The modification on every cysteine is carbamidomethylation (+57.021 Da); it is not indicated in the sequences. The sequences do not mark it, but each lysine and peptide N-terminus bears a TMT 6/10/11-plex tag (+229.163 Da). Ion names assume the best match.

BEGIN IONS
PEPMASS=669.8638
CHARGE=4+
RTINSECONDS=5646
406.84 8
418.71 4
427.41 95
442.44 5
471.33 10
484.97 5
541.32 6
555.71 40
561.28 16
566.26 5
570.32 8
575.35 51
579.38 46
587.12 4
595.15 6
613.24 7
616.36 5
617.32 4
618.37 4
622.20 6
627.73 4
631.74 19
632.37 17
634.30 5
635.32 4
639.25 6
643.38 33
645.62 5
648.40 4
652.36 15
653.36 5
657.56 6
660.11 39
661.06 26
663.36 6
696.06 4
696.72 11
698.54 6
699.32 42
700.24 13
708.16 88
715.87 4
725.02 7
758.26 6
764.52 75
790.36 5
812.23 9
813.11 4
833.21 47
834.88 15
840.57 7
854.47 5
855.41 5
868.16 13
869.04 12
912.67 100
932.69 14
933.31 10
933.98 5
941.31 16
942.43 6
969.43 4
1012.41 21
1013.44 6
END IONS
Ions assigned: 541.32 (y4); 427.41 (y7++); 643.38 (y11++); 708.16 (y12++); 764.52 (y13++); 833.21 (y14++); 555.71 (y14+++); 868.16 (y15++); 579.38 (y15+++); 932.69 (y16++); 660.11 (y17+++); 570.32 (b3); 699.32 (b4); 812.23 (b5); 406.84 (b5++); 941.31 (b6); 471.33 (b6++); 1012.41 (b7); 575.35 (b8++); 631.74 (b9++); 696.72 (b10++); 790.36 (b12++); 912.67 (b14++); 834.88 (b20+++); 700.24 (b4 M+1); 813.11 (b5 M+1); 942.43 (b6 M+1); 1013.44 (b7 M+1)
Hits:
1) VLQEIEAHIEGMEDLQAPLRR, 0.99
Formula: C113[13C]4H195N32[15N]O36S; Error: -0.3 ppm; Explained intensity: 77%; Cleavages seen: 12 of 20; Taxon: Mus musculus

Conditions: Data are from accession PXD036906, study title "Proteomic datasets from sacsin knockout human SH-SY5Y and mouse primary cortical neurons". The sample material stems from Mus musculus. Digestion protease: trypsin. Fragmentation: CID. Fragments were measured at unit resolution, so match them within 0.5 m/z.